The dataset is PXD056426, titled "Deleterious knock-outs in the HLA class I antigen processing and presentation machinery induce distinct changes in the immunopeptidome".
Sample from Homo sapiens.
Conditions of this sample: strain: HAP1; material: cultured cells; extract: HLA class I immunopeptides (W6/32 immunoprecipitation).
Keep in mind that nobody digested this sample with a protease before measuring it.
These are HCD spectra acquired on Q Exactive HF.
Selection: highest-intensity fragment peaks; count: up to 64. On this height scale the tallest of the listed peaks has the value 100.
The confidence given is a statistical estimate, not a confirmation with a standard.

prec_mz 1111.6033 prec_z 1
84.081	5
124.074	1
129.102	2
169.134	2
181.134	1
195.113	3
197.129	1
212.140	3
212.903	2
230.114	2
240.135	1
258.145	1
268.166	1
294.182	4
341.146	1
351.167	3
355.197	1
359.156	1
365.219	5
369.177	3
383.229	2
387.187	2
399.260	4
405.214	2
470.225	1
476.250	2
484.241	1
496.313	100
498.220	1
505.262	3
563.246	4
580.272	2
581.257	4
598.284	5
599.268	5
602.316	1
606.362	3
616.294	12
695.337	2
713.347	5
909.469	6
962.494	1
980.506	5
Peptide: KEETQPPVAL
Confidence: 0.99
Close rivals: nothing close
Monoisotopic mass: 1110.5921 Da; Precursor error: +3.5 ppm; Matched intensity: 80%; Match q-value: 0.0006; Measured neutral mass: 1110.596 Da; Order not fixed by the main ion series: K1-E2, T4-Q5, P7-V8
Peak labels: 84.081 imm K-NH3, 169.134 PV-CO internal, 195.113 PP internal, 197.129 PV internal, 230.114 TQ internal, 258.145 b2, 268.166 PVA internal, 294.182 PPV internal, 341.146 ETQ-H2O internal, 359.156 ETQ internal, 365.219 PPVA internal, 387.187 b3, 399.260 y4, 496.313 y5, 598.284 b5-H2O, 599.268 b5-NH3, 616.294 b5, 695.337 b6-H2O, 713.347 b6, 909.469 b8, 962.494 b9-H2O, 980.506 b9